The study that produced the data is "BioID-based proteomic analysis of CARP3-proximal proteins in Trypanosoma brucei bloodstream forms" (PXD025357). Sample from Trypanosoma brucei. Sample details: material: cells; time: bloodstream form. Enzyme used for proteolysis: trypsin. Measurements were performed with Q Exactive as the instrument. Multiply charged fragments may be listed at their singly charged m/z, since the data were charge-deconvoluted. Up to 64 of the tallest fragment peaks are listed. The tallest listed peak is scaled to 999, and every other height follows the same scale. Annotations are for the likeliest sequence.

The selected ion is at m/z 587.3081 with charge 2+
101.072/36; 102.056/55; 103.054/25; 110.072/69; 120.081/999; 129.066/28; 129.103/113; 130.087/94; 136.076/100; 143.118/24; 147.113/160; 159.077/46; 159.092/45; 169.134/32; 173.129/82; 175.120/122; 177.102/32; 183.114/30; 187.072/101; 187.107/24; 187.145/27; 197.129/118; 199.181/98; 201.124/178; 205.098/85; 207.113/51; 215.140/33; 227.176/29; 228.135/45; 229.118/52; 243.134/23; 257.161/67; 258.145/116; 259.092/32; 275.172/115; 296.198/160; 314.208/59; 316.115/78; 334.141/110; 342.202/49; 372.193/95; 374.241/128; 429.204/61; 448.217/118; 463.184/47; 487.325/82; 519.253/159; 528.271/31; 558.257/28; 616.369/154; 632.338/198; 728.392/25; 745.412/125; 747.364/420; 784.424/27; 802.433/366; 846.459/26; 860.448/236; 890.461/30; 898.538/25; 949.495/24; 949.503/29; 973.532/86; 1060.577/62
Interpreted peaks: 147.113 y(1) +K; 275.172 y(2) +Q; 374.241 y(3) +V; 487.325 y(4) +I; 616.369 y(5) +E; 745.412 y(6) +E; 802.433 y(7) +G; 949.503 y(8) +F; 372.193 b(3) +(pyro)-QIF; 558.257 b(5) +GE; 129.103 y(1)-H2O; 130.087 y(1)-NH3; 257.161 y(2)-H2O; 258.145 y(2)-NH3; 784.424 y(7)-H2O; 207.113 b(2)-H2O; 197.129 a(2); 159.077 internal GE-CO; 177.102 internal FG-CO; 187.072 internal GE; 205.098 internal FG; 215.140 internal EI-CO; 228.135 internal VQ; 243.134 internal EI; 259.092 internal EE; 316.115 internal GEE; 334.141 internal FGE; 342.202 internal EIV; 463.184 internal FGEE; 101.072 immonium Q; 102.056 immonium E; 120.081 immonium F
Rank 1: (pyro)-QIFGEEIVQK, probability 90%
PTMs: cyclisation to pyroglutamate on the N-terminus; Molecular formula: C54H84N12O17; Calculated mass: 1172.6077 Da; Error: -5.2 ppm; Matched intensity: 58%; Bonds covered: 8 of 9; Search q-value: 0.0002; From protein: non-specific serine/threonine protein kinase (25N14.205, Q586J4); Location: 303-312; Measured neutral mass: 1172.602 Da